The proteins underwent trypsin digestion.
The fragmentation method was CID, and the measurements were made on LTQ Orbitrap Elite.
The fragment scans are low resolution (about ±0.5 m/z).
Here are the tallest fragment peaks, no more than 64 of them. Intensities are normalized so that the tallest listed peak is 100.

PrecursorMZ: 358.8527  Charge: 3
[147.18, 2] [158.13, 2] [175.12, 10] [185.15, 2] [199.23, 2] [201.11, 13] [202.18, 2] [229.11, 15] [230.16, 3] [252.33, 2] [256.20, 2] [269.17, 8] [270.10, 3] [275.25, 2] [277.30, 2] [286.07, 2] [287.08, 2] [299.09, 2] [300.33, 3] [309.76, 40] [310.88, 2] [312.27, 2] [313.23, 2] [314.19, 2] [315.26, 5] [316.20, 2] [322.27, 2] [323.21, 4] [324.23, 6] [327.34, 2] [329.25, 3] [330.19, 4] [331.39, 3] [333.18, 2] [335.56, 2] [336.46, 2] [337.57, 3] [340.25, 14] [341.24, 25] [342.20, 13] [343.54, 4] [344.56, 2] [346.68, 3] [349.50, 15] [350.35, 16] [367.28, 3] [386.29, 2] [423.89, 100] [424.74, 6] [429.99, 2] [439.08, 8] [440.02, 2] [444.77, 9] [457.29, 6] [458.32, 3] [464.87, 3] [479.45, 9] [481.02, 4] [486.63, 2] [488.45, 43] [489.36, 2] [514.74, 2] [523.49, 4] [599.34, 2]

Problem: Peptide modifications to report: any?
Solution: None to report.

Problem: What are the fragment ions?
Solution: y5++ = 309.76, y7++ = 423.89, y8++ = 488.45, b4 = 457.29, y8-H2O++ = 479.45, b2 or b4++ = 229.11

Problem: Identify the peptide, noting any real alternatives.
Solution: VELDDRAEK
Est. probability: 99%

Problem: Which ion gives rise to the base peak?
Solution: m/z 423.89 is due to y7++, that is, the last 7 residues (LDDRAEK), charge 2+.

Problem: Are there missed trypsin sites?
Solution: It contains 1, located after R6.

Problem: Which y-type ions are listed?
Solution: y5, y7 and y8.